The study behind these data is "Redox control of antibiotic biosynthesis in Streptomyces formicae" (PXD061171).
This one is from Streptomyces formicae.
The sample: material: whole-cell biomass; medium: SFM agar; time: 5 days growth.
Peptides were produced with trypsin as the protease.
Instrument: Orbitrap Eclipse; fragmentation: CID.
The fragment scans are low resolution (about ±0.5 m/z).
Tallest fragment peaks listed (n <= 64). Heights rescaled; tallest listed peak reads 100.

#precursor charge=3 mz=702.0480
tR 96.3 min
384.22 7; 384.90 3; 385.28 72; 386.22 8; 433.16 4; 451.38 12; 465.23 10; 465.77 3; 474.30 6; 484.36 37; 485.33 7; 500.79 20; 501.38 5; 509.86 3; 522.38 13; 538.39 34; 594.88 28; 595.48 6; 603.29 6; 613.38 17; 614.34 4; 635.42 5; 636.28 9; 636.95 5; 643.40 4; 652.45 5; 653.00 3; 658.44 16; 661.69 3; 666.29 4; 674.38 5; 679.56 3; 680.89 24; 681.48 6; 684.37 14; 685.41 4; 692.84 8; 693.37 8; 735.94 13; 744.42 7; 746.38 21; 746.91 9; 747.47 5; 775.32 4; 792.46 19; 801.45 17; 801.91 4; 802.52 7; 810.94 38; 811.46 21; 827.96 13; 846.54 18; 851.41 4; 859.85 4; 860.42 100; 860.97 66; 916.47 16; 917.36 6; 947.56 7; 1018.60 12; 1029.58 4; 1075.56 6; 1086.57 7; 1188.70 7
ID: [+304.2071]-LAEEVTAGLDGMEVPLR (confident, 99%)
Modified residues: a TMTpro tag on the N-terminus
Elemental formula: C85[13C]7H155N21[15N]2O30S
Calculated mass: 2103.1206 Da
Precursor error: +0.7 ppm
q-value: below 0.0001
Precursor neutral mass: 2103.122 Da
Order taken from the database: L1-E4, P15-R17
Marked peaks:
860.42 b14²⁺
385.28 y3
810.94 b13²⁺
484.36 y4
538.39 b8²⁺
594.88 b9²⁺
680.89 b11²⁺
746.38 b12²⁺
846.54 b5
801.45 y7
613.38 y5
916.47 y8
1018.60 b7
386.22 y3 iso1
1086.57 y10
1188.70 b9
744.42 y6
485.33 y4 iso1
947.56 b6
1075.56 b8
917.36 y8 iso1
652.45 b10²⁺
801.91 b13-H2O²⁺
614.34 y5 iso1
643.40 b10-H2O²⁺
851.41 b14-H2O²⁺
1029.58 y9
679.56 y13²⁺